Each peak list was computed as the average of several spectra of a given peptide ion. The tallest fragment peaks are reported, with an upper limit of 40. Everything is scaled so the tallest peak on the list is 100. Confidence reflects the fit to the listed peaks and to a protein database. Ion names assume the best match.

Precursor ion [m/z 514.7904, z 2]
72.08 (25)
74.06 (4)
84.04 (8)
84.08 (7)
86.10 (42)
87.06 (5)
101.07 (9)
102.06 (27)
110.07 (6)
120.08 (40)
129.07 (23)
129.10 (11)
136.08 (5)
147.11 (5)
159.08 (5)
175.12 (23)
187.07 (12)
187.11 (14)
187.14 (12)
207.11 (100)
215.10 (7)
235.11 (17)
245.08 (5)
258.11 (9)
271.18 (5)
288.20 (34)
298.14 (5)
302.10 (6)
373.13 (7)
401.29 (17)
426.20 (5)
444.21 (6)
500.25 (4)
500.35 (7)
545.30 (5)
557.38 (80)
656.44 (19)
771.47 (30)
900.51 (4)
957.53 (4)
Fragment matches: 175.12 y1 +R | 288.20 y2 +L | 401.29 y3 +L | 500.35 y4 +V | 557.38 y5 +G | 656.44 y6 +V | 771.47 y7 +N(deam) | 900.51 y8 +E | 957.53 y9 +G | 129.07 b2 +AG | 258.11 b3 +E | 373.13 b4 +N(deam) | 271.18 y2-NH3 | 101.07 a2 | 159.08 internal GE-CO | 187.07 internal GE | 187.11 internal N(deam)V-CO | 215.10 internal N(deam)V | 245.08 internal EN(deam) | 302.10 internal GEN(deam) | 72.08 immonium V | 84.04 immonium E-H2O | 86.10 immonium L/I | 102.06 immonium E
Candidate: AGEN(deam)VGVLLR
Confidence in the match: very high
Mods: deamidation on N4
Chemical formula: C44H77N13O15
Matched intensity: 64%
Stretches of unproven order: none

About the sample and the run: The biological material was derived from Escherichia coli. Fragmentation type: HCD.